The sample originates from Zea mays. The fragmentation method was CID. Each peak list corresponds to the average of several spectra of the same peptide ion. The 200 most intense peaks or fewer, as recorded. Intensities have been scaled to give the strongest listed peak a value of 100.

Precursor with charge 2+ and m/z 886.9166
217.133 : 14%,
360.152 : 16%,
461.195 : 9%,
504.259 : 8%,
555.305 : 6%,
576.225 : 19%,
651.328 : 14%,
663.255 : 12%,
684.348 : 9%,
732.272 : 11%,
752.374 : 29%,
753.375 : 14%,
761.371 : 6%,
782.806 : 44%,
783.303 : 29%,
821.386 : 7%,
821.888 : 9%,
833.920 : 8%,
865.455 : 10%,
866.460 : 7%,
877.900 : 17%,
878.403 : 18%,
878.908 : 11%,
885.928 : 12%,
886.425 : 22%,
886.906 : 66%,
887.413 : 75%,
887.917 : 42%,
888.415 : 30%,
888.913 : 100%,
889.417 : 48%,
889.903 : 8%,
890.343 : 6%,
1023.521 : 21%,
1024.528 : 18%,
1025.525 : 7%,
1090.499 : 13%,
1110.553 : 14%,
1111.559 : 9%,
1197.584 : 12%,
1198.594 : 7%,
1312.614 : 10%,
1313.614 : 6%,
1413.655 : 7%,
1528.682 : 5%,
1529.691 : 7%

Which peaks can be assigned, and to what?
504.259 is y4, 651.328 is y5 +F, 752.374 is y6 +T, 865.455 is y7 +I, 1023.521 is y9 +GT, 1110.553 is y10 +S, 1197.584 is y11 +S, 1312.614 is y12 +D, 1413.655 is y13 +T, 1528.682 is y14 +D, 821.386 is y15^2+ +I, 360.152 is b3 +MID, 461.195 is b4 +T, 576.225 is b5 +D, 663.255 is b6 +S, 732.272 is b7-H2O, 890.343 is b9-H2O, 217.133 is a2, 877.900 is parent-H2O^2+, 886.906 is parent^2+, 753.375 is y6 iso1, 821.888 is y15^2+ iso1, 866.460 is y7 iso1, 878.403 is parent-H2O^2+ iso1, 878.908 is parent-H2O^2+ iso2, 887.413 is parent^2+ iso1, 887.917 is parent^2+ iso2, 888.415 is parent^2+ iso3, 1024.528 is y9 iso1, 1025.525 is y9 iso2, 1111.559 is y10 iso1, 1198.594 is y11 iso1, 1313.614 is y12 iso1, 1529.691 is y14 iso1

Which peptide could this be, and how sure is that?
1. MIDTDSSGTITFDELK | high, 99%